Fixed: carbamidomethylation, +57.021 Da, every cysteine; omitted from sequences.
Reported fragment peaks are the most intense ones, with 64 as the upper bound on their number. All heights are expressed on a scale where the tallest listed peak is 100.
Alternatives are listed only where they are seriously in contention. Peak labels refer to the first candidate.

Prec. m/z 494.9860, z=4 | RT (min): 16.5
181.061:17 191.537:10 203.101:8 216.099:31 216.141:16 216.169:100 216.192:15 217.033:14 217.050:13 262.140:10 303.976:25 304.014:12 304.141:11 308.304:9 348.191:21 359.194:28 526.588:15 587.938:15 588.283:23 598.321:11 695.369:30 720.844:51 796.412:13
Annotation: 262.140 y2, 359.194 y3, 598.321 y6, 695.369 y7, 348.191 y7 2+, 796.412 y8, 720.844 y14 2+, 526.588 y15 3+, 587.938 y17 3+, 216.099 b2
First choice: SQPSHPSGHHETPPAAPDK
Confidence in the match: 0.90
PTMs: none
Chemical formula: C84H125N27O29
Precursor error: +0.6 ppm
Bonds covered: 8 of 18
From protein: Neural cell adhesion molecule L1-like protein (CHL1, A0A3Q1NDP4)
Residues: 711-729
Measured neutral mass: 1975.915 Da
Order not fixed by the main ion series: S1-Q2, P3-S4, P6-E11, P14-A16, D18-K19

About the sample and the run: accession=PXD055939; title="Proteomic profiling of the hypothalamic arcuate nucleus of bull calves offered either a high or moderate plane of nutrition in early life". The material is from Bos taurus. Experimental condition: material: hypothalamic arcuate nucleus. Protein digestion was performed with trypsin. Mass spectrometer Q Exactive HF, fragmentation HCD.